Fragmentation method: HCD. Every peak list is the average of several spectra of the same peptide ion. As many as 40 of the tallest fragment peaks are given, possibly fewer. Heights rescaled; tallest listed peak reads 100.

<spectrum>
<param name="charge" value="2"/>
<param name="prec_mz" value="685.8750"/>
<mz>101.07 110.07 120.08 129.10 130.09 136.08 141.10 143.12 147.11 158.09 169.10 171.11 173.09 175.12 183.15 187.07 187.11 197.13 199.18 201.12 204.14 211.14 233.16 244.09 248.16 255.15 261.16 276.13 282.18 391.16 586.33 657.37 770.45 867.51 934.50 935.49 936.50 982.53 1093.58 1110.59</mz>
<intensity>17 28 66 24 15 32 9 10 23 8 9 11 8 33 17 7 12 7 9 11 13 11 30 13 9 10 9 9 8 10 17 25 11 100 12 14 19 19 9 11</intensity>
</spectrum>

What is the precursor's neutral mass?
1369.735 Da, which is the difference m/z − 1.00728 multiplied by 2.

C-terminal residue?
That is arginine (R).

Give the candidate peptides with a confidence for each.
#1 IFQDPLASLNPR, 0.99

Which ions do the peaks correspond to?
y1 (175.12) | y5 (586.33) | y6 (657.37) | y7 (770.45) | y8 (867.51) | y9 (982.53) | y10 (1110.59) | b2 (261.16) | y1-NH3 (158.09) | y2-NH3 (255.15) | a2 (233.16) | int. PL-CO (183.15) | int. SL (201.12) | int. PL (211.14) | int. QD (244.09) | int. FQ (276.13) | int. PLA (282.18) | int. FQD (391.16) | Imm-Q (101.07) | Imm-F (120.08)

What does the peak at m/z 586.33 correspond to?
m/z 586.33 is identified as y5, representing the last 5 residues (SLNPR), charge 1+.

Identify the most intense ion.
For m/z 867.51, the assignment is y8: the last 8 residues (PLASLNPR), charge 1+.